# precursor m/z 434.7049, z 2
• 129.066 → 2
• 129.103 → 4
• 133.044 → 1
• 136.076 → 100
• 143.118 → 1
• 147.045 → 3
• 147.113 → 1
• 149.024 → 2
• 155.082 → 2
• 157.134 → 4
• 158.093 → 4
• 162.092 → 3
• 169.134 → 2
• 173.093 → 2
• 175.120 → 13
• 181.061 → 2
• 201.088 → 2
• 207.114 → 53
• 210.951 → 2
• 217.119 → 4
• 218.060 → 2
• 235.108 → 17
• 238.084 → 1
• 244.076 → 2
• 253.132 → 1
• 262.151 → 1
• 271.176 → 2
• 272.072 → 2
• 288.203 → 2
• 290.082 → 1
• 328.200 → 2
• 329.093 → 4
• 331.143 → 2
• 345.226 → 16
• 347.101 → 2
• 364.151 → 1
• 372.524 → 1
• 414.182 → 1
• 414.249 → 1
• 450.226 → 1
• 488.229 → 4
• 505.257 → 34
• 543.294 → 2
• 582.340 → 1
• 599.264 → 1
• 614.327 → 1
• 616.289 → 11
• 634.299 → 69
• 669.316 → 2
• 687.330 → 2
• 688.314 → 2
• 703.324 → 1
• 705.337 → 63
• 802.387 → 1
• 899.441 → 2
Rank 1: YAEC[Carbamidomethyl]GLR [0.99]
Mods: carbamidomethylation on C4 | Precursor mass error: +5.0 ppm | Intensity explained: 89% | Bonds covered: 6 of 6 | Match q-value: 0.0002 | Protein: Phospholipid hydroperoxide glutathione peroxidase GPX4 (GPX4, P36969) | Taxon: Homo sapiens | Measured neutral mass: 867.395 Da | Order not shown by the fragments: none
Ion assignments:
133.044  immonium C(cam)
136.076  immonium Y
158.093  y1-NH3
173.093  AE-CO internal
175.120  y1
201.088  AE internal
207.114  a2
218.060  C[Carbamidomethyl]G internal
235.108  b2
253.132  y4^2
271.176  y2-NH3
272.072  EC[Carbamidomethyl]-H2O internal
288.203  y2
290.082  EC[Carbamidomethyl] internal
328.200  y3-NH3
329.093  EC[Carbamidomethyl]G-H2O internal
331.143  C[Carbamidomethyl]GL internal
345.226  y3
347.101  EC[Carbamidomethyl]G internal
364.151  b3
488.229  y4-NH3
505.257  y4
616.289  y5-H2O
634.299  y5
687.330  y6-H2O
688.314  y6-NH3
705.337  y6

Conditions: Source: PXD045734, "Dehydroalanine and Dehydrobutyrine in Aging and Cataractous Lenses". Species sampled: Homo sapiens. Lens regions homogenized and split into water-soluble, urea-soluble and urea-insoluble fractions; reduced, alkylated, trypsin-digested, STAGE-tip cleaned; nanoLC C18 90-min gradient, Q Exactive Plus, data-dependent HCD MS/MS. Sample details: material: lens fiber cells; extract: urea-insoluble fraction; lens region: outer nucleus. enzyme=trypsin. The fragmentation method was HCD.